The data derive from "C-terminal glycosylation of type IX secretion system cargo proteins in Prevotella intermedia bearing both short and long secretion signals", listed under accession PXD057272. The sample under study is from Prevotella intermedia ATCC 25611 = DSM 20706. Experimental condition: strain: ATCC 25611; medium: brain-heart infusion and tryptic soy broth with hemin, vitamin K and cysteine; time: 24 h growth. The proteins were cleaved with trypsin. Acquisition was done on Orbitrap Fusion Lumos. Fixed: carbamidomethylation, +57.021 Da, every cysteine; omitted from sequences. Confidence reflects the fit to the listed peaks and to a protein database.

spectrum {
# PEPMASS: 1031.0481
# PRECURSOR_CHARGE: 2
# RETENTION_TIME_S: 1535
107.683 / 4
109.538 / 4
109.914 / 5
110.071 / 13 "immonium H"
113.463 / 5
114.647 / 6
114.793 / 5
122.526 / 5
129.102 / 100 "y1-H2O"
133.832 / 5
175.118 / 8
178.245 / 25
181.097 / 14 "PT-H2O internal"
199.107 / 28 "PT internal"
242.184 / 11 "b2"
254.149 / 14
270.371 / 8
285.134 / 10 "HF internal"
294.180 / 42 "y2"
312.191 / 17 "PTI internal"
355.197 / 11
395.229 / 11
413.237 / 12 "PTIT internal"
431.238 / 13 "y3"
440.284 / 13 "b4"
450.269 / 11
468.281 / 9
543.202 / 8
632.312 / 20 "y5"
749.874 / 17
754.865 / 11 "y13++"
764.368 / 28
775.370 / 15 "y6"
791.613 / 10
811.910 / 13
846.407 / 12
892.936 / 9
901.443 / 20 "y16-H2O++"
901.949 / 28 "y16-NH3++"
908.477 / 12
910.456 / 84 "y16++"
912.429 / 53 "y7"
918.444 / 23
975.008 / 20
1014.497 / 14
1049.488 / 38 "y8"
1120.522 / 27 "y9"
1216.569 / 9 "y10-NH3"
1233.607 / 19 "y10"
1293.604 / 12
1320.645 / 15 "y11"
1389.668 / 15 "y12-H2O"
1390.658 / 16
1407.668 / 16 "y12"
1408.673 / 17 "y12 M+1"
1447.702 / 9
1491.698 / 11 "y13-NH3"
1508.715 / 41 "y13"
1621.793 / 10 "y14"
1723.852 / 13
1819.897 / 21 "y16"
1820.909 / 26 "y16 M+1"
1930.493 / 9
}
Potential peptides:
1) IKPTITSSLAHHE[Methyl]SNHFK: probable, 90%
Modifications: methylation on E13; Molecular formula: C92H145N27O27; Precursor mass error: +0.6 ppm; Matched intensity: 68%; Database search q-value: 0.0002